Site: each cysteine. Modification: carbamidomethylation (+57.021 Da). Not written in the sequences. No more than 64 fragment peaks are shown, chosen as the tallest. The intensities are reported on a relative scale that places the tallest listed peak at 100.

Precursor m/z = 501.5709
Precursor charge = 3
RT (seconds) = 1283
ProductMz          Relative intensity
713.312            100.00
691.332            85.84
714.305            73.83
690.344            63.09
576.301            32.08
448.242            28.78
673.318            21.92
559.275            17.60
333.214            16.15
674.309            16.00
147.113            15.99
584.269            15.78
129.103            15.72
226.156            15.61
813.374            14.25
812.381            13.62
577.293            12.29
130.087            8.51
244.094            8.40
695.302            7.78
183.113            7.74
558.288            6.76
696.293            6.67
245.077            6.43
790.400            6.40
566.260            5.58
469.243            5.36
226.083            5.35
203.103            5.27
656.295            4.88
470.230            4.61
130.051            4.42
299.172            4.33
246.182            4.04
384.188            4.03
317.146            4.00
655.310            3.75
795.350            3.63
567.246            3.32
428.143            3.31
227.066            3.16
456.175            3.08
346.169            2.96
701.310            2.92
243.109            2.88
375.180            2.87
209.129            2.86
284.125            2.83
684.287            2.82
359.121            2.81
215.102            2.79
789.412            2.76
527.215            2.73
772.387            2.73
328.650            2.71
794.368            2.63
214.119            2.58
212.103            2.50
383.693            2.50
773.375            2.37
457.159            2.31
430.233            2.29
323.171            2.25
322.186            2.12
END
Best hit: KPNEDEVN[+0.9840]QDSVK (confidence 95%)
Theoretical neutral mass: 1501.6896 Da; Precursor error: +0.8 ppm; Share of listed intensity explained: 66%; Protein's organism: Homo sapiens; Stretches of unproven order: K1-P2, N3-E4
Annotation: y1+ 147.11, y2+ 246.18, y3+ 333.21, y4+ 448.24, y5+ 576.30, y6+ 691.33, y6++ 346.17, y7+ 790.40, b2+ 226.16, b4+ 469.24, b5+ 584.27, b6+ 713.31, b7+ 812.38, y1-H2O+ 129.10, y1-NH3+ 130.09, y4-H2O+ 430.23, y5-H2O+ 558.29, y5-NH3+ 559.28, y6-H2O+ 673.32, y7-H2O+ 772.39, y7-NH3+ 773.38, b2-NH3+ 209.13, b3-H2O+ 322.19, b3-NH3+ 323.17, b5-H2O+ 566.26, b5-NH3+ 567.25, b5-NH3++ 284.13, b6-H2O+ 695.30, b7-H2O+ 794.37, b7-NH3+ 795.35, PN internal 212.10, VN[+0.9840] internal 215.10, NE-H2O internal 226.08, ED-H2O internal 227.07, NE internal 244.09, ED internal 245.08, NED internal 359.12, PNED internal 456.18, PNEDEV internal 684.29

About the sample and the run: The sample was obtained from Homo sapiens. The proteins had been digested by trypsin. Fragmentation by HCD.